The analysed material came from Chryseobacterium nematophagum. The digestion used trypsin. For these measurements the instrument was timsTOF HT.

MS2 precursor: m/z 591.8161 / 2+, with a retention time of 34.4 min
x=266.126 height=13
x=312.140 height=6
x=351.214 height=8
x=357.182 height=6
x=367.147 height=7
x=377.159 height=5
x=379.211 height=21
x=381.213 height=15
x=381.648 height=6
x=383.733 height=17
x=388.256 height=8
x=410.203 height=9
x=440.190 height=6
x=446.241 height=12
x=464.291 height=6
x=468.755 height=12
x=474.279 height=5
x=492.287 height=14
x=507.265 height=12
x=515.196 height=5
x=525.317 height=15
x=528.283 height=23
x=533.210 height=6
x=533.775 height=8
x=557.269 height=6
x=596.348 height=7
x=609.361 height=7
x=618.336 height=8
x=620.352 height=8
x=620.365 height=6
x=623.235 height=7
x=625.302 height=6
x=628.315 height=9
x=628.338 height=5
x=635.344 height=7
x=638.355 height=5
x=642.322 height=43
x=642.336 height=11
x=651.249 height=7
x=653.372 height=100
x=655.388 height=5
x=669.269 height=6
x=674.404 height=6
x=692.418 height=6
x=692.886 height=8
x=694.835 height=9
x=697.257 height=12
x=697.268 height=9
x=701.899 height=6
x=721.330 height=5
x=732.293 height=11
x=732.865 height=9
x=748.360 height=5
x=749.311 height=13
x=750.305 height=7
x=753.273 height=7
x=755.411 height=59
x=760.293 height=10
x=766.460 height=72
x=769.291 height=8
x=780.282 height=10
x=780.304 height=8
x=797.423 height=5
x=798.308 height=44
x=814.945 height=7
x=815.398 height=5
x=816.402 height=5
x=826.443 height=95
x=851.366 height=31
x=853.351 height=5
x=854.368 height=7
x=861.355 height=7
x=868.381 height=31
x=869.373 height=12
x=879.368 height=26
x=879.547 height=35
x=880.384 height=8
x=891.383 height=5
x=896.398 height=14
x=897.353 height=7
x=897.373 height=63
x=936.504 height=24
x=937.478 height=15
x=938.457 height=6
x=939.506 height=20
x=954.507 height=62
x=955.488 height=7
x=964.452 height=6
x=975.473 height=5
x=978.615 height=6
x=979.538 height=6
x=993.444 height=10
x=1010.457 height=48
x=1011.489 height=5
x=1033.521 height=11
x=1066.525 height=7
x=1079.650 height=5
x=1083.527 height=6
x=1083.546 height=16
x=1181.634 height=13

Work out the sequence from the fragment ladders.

Charge 2+ and m/z 591.8161 put the neutral mass of the precursor at 1181.618 Da.

y series, read from the C-terminus, beginning at water plus a proton (19.018):
y? 381.213: +362.195 = a gap, left open
y? 528.283: +147.070 = F
y? 642.322: +114.039 = N
y? 755.411: +113.089 = L/I
y? 826.443: +71.032 = A
y? 954.507: +128.064 = Q
y? 1083.546: +129.039 = E
Gap between the last y ion and the whole peptide (MH+): 99.08 = V

Together the steps give VEQALNF[362.195], with each open stretch written as its mass. Each L may be isoleucine.

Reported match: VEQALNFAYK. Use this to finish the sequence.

AYK accounts for the 362.195 gap (calc. 362.195).
Total: 1181.608 Da calculated, 1181.618 Da from the precursor.

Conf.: confident
Peak labels:
ion	m/z
y7	826.443
y8	954.507
y6	755.411
y5	642.322
y4	528.283
y9	1083.546
y8-17	937.478
y3	381.213
ALNF internal	446.241
b4-18	410.203
y9-17	1066.525
b3	357.182
y5-17	625.302